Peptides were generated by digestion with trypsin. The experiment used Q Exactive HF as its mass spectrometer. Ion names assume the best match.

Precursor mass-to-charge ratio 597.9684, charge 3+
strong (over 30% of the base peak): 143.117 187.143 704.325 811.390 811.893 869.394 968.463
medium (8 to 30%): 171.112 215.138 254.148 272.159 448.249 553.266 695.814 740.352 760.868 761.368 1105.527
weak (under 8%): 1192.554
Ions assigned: 448.249 [y4] | 740.352 [y6 +YE] | 869.394 [y7 +E] | 968.463 [y8 +V] | 1105.527 [y9 +H] | 553.266 [y9++] | 1192.554 [y10 +S] | 704.325 [y12++ +NT] | 760.868 [y13++ +I] | 811.390 [y14++ +T] | 171.112 [b2 +GI] | 272.159 [b3 +T] | 695.814 [y12-NH3++] | 254.148 [b3-H2O] | 143.117 [a2] | 187.143 [internal-IT-CO] | 215.138 [internal-IT] | 811.893 [y14++ isotope]
Possible identities: {"GITINTSHVEYETATR": "99%"}
Molecular formula: C76H122N22O28; Calculated mass: 1790.8799 Da; Precursor mass error: +1.9 ppm; Intensity explained: 95%; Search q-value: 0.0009; Measured neutral mass: 1790.883 Da; Order not fixed by the main ion series: G1-I2, N5-T6, Y11-E12, T13-R16